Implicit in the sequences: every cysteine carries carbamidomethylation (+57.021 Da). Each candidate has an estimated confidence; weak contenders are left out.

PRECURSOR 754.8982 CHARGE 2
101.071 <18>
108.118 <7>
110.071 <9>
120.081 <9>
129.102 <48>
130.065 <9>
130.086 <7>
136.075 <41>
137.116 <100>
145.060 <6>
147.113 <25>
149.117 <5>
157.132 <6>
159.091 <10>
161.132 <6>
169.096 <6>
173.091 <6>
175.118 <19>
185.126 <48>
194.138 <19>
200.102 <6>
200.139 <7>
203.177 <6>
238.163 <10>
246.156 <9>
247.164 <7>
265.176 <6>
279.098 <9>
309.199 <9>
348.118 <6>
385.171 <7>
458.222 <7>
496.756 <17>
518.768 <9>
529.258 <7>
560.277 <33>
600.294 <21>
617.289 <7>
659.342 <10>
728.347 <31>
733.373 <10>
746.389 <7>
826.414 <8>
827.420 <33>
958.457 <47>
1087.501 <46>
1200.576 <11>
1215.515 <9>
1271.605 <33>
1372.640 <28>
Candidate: K[Label:13C(6)15N(2)]TALEMVQAAGTDR[Label:13C(6)15N(4)] 0.99
Modifications: a heavy SILAC label on K1 and a heavy SILAC label on R14; Elemental formula: C49[13C]12H107N13[15N]6O22S; Mass error: +2.3 ppm; Protein: DNA-directed RNA polymerases I and III subunit RPAC2 (POLR1D, P0DPB6)
Peaks accounted for:
185.126,y1
958.457,y9
1087.501,y10
827.420,y8
1271.605,y12
728.347,y7
600.294,y6
101.071,Q immonium
1200.576,y11
238.163,b2
309.199,b3
746.389,precursor-NH3(2+)
529.258,y5
458.222,y4
200.102,int AAG

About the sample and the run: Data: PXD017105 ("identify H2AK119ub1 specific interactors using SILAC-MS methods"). Species: Homo sapiens. The study seeks nuclear proteins that bind specifically to nucleosomes carrying H2A lysine 119 monoubiquitination. Immobilised unmodified H2A or H2AK119ub1 mononucleosomes were incubated with SILAC light or heavy 293T nuclear extracts, and the pull-downs were combined and analysed in forward and label-swapped reverse experiments, each in duplicate. Conditions of this sample: strain: HEK293T; material: nuclear extract pull-down; extract: mononucleosome pull-down, in-gel digest; bait: H2AK119ub1 mononucleosome and unmodified H2A mononucleosome mixed. Digestion: trypsin. The fragmentation method was HCD, and the measurements were made on Q Exactive.